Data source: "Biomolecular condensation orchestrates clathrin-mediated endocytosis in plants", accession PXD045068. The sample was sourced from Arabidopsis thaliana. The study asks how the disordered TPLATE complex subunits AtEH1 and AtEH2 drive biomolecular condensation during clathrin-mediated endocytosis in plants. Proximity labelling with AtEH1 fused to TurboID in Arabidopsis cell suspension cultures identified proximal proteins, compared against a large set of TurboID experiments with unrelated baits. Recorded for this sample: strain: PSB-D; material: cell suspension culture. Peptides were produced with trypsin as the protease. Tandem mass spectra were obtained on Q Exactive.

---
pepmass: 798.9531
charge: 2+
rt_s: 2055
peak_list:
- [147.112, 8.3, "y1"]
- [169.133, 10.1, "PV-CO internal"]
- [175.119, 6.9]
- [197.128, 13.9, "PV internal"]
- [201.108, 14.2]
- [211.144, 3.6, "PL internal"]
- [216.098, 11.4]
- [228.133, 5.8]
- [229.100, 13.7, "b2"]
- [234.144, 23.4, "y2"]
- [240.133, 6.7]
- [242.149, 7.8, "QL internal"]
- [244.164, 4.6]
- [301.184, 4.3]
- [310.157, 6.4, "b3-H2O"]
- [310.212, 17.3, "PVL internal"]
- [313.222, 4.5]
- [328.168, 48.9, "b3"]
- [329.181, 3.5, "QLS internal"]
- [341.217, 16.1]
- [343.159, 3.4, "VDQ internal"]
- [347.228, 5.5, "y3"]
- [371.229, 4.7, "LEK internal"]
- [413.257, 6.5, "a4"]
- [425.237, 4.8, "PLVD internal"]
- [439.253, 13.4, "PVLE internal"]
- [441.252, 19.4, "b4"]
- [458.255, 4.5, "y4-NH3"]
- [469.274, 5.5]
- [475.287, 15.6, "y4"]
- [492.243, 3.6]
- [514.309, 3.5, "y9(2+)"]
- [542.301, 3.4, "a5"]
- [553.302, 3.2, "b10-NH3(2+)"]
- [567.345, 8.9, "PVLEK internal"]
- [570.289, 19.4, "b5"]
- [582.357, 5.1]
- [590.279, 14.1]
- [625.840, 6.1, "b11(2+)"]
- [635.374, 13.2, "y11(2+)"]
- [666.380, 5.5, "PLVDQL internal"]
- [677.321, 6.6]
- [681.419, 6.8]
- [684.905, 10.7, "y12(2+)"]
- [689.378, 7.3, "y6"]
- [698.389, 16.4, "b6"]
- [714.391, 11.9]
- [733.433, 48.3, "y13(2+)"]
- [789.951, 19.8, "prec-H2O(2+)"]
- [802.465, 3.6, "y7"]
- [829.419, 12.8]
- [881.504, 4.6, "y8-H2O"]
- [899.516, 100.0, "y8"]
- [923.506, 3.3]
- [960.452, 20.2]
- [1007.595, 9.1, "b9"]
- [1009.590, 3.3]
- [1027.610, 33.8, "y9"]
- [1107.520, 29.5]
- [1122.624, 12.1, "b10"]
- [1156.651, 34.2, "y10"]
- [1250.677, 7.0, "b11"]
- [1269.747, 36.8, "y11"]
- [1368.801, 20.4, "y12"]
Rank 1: MPVLEKPLVDQLSK
ID confidence: 99%
Not ruled out: nothing close
Modified residues: none | Molecular formula: C72H125N17O21S | Intensity explained: 77% | Backbone bonds with an ion: 13 of 13 | Precursor neutral mass: 1595.892 Da